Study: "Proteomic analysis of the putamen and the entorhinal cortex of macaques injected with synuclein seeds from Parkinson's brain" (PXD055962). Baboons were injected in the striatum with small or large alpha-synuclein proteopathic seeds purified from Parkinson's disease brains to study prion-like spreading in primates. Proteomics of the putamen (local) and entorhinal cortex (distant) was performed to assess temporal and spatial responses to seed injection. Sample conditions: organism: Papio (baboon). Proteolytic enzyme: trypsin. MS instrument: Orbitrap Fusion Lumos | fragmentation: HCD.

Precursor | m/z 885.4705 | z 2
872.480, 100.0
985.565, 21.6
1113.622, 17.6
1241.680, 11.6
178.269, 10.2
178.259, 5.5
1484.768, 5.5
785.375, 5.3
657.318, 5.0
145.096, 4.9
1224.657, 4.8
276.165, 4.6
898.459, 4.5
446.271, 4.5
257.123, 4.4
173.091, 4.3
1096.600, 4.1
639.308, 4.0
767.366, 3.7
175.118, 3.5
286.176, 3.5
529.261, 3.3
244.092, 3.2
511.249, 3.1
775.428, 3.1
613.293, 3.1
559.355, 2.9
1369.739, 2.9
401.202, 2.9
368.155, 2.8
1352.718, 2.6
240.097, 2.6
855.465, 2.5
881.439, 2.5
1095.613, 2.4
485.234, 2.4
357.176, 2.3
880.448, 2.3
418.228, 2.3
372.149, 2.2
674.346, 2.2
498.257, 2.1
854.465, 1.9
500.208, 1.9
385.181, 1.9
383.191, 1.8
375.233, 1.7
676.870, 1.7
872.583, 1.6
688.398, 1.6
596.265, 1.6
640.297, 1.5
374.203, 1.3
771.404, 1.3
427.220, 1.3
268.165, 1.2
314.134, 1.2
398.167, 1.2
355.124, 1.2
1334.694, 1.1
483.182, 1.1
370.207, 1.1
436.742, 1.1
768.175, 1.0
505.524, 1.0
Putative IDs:
  TALDQQQIPSEIAVTR (very high)
Error: -3.1 ppm; Share of listed intensity explained: 86%; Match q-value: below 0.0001; Measured neutral mass: 1768.926 Da; Order taken from the database: T1-A2
Identified fragments: 145.096 is a2 | 173.091 is b2 | 175.118 is y1 | 244.092 is int(DQ) | 257.123 is int(QQ) | 268.165 is b3-H2O | 276.165 is y2 | 286.176 is b3 | 314.134 is int(PSE) | 357.176 is int(LDQ) | 370.207 is int(QQI) | 372.149 is int(DQQ) | 375.233 is y3 | 383.191 is b4-H2O | 385.181 is int(QQQ) | 401.202 is b4 | 427.220 is int(IPSE) | 436.742 is y8²⁺ | 446.271 is y4 | 485.234 is int(LDQQ) | 498.257 is int(PSEIA) | 500.208 is int(DQQQ) | 511.249 is b5-H2O | 529.261 is b5 | 559.355 is y5 | 639.308 is b6-H2O | 640.297 is b6-NH3 | 657.318 is b6 | 688.398 is y6 | 767.366 is b7-H2O | 775.428 is y7 | 785.375 is b7 | 854.465 is y8-H2O | 872.480 is y8 | 880.448 is b8-H2O | 881.439 is b8-NH3 | 898.459 is b8 | 985.565 is y9 | 1095.613 is y10-H2O | 1096.600 is y10-NH3 | 1113.622 is y10 | 1224.657 is y11-NH3 | 1241.680 is y11 | 1352.718 is y12-NH3 | 1369.739 is y12 | 1484.768 is y13